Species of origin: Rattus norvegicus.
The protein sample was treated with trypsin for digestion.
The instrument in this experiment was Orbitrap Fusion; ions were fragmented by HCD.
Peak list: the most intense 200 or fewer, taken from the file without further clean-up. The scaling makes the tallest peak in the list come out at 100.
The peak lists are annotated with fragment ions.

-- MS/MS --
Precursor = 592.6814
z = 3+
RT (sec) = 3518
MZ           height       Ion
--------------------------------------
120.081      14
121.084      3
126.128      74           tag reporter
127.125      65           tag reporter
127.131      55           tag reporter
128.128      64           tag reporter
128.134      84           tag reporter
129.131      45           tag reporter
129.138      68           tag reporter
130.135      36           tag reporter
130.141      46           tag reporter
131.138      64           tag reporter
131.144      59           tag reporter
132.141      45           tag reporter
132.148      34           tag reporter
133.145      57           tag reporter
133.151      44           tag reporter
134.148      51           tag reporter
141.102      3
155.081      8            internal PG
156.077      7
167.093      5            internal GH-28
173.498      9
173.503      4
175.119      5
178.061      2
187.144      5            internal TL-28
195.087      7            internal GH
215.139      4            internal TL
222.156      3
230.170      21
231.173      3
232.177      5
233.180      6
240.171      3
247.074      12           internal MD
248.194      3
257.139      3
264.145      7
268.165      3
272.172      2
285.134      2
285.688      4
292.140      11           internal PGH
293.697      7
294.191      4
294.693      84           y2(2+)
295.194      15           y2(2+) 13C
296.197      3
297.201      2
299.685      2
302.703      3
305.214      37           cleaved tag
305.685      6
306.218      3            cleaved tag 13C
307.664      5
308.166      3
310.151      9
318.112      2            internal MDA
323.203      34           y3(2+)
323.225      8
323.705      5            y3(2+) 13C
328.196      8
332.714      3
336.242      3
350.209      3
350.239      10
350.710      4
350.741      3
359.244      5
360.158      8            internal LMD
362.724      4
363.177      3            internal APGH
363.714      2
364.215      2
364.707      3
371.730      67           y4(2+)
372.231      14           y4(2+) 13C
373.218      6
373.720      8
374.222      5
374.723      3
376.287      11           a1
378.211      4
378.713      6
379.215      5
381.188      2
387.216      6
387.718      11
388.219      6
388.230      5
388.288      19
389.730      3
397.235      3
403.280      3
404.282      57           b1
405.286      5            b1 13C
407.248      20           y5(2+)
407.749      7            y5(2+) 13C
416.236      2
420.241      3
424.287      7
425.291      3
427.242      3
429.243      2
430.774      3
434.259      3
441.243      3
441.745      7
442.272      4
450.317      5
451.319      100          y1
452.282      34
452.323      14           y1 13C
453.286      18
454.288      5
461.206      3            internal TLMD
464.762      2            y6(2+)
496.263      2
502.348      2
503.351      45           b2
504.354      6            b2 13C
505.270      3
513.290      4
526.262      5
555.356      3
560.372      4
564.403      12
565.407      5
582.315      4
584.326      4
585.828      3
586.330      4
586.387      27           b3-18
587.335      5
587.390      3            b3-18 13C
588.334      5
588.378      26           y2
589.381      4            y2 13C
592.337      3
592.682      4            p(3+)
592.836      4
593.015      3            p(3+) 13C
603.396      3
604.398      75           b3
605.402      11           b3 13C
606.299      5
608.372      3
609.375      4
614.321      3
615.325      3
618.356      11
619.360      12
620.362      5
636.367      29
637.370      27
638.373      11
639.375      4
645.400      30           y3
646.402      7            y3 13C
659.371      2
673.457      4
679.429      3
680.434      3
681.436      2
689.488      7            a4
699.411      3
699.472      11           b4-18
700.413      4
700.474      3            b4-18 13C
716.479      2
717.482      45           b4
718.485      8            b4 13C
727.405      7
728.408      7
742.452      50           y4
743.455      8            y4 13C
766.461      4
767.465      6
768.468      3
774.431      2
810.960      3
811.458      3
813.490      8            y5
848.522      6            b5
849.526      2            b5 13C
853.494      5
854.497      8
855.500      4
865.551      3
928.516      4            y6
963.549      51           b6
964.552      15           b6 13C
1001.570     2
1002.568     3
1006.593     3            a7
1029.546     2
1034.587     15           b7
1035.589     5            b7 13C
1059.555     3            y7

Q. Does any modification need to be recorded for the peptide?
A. Yes, modified as follows: a TMTpro tag on the N-terminus and a TMTpro tag on K11.

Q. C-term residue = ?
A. Residue: lysine (K).

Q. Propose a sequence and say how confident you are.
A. [TMTpro]-VVTLMDAPGHK[TMTpro]
Confidence: secure

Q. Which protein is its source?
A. HBS1-like protein (Hbs1l, Q6AXM7), residues 334 to 344.

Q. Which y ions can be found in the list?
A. y1, y2, y3, y4, y5, y6 and y7.

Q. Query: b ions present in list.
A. b1, b2, b3, b4, b5, b6 and b7.

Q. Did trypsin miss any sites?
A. None were missed.